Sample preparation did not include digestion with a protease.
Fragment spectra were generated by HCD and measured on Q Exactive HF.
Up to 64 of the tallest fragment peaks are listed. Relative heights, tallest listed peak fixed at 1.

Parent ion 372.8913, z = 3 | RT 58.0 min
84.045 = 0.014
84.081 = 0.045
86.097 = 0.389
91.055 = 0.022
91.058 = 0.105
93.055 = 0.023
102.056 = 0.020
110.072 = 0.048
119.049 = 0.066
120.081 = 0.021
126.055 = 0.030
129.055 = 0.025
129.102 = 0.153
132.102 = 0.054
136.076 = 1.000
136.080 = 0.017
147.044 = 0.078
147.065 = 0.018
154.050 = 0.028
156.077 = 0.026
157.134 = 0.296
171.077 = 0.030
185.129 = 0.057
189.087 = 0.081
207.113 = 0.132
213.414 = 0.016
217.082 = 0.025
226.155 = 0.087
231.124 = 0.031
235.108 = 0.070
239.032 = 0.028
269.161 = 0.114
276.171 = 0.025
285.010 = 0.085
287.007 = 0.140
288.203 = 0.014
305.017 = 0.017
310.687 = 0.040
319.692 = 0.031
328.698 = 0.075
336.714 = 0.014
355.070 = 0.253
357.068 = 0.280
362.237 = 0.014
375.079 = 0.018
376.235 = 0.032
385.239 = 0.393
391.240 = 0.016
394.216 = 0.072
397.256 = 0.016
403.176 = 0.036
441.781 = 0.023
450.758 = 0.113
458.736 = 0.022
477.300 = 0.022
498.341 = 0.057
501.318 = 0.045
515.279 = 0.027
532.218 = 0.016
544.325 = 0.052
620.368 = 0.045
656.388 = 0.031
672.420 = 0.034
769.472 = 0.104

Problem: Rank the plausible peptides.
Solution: YAIPKFKHL, 99%

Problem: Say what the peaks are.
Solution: [(132.102, "y1"), (269.161, "y2"), (397.256, "y3"), (544.325, "y4"), (672.420, "y5"), (336.714, "y5 2+"), (769.472, "y6"), (385.239, "y6 2+"), (441.781, "y7 2+"), (477.300, "y8 2+"), (235.108, "b2"), (207.113, "a2"), (157.134, "internal AI-CO"), (185.129, "internal AI"), (226.155, "internal PK"), (276.171, "internal KF"), (501.318, "internal PKFK"), (84.081, "imm(K-NH3)"), (86.097, "imm(L/I)"), (110.072, "imm(H)"), (120.081, "imm(F)"), (136.076, "imm(Y)")]

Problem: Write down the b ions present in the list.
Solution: b2.

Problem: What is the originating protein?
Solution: Phospholipid-transporting ATPase IH (ATP11A, P98196), residues 856 to 864.